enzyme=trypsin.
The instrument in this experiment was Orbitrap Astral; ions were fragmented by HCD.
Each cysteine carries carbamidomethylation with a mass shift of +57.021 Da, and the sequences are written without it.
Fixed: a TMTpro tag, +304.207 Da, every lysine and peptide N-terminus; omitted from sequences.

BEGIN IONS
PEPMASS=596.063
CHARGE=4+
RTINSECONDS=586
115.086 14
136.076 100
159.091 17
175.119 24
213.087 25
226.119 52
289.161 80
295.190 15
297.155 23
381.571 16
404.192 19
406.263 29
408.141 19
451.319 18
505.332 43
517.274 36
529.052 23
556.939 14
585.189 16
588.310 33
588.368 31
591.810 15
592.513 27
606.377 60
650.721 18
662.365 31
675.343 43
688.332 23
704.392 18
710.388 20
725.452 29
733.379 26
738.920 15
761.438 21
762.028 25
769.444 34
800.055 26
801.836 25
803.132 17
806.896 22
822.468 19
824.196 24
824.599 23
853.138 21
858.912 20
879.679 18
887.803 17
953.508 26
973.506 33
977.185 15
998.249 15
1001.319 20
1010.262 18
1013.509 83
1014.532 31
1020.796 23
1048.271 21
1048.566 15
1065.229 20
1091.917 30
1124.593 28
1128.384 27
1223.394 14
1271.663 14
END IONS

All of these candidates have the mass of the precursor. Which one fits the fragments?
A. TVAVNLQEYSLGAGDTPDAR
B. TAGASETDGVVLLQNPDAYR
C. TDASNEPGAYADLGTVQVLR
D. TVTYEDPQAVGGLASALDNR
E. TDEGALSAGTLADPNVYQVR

Candidate D. b and y ions with a match: 3 for A, 2 for B, 2 for C, 14 for D and 2 for E.

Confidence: very high, 99%
Matched peaks: 136.076 [imm. Y], 175.119 [y1], 213.087 [internal DP], 226.119 [internal PQ], 289.161 [y2], 297.155 [internal PQA], 404.192 [y3], 406.263 [b1], 408.141 [internal YED], 505.332 [b2], 517.274 [y4], 588.310 [y5], 588.368 [b3-H2O], 591.810 [precursor-NH3⁴⁺], 606.377 [b3], 675.343 [y6], 733.379 [y15-H2O²⁺], 769.444 [b4], 806.896 [y16²⁺], 973.506 [y10], 1013.509 [b6], 1271.663 [y13]